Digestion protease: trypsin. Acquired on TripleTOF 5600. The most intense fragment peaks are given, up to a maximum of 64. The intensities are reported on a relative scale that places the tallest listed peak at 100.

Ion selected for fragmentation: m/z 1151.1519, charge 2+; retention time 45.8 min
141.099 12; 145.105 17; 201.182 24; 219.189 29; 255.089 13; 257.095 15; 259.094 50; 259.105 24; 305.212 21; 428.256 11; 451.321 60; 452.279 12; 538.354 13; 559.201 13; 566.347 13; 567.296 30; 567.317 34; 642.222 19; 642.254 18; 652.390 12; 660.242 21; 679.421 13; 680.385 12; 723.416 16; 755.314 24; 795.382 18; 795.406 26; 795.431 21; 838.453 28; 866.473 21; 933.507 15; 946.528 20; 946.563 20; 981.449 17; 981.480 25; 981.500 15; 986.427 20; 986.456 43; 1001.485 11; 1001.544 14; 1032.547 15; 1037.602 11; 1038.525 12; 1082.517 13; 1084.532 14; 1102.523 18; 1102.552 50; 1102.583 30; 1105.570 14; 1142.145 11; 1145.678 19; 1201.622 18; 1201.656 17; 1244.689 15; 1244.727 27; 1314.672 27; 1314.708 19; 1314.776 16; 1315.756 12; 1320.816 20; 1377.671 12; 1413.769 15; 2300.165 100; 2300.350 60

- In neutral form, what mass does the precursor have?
  Result 2300.289 Da; calc: (m/z − 1.00728) × 2.

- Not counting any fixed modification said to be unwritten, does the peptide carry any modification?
  Yes, list an iTRAQ 8-plex tag on the N-terminus, deamidation on N6 and an iTRAQ 8-plex tag on K16.

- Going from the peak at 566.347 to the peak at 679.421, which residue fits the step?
  That is a gap of 113.074, so it matches leucine or isoleucine (L/I) (residue mass 113.084).

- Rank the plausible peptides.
  [+304.2054]-FDIDAN[+0.9840]GILSVTAIDK[+304.2054]
Assignment confidence: 99%
Alternative assignments: none found

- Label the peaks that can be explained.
  whole tag = 305.212, y1 = 451.321, b1 = 452.279, y2 = 566.347, b2 = 567.317, a3 = 652.390, y3 = 679.421, b3 = 680.385, b4 = 795.431, b5 = 866.473, b6 = 981.480, y7 = 1037.602, b7 = 1038.525, p-H2O++ = 1142.145, y10 = 1320.816

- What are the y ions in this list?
  y1, y2, y3, y7 and y10.

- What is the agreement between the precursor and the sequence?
  The mass error is +7.3 ppm, as the calculated m/z is 1151.1435.

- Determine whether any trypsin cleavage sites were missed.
  There are none.

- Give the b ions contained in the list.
  b1, b2, b3, b4, b5, b6 and b7.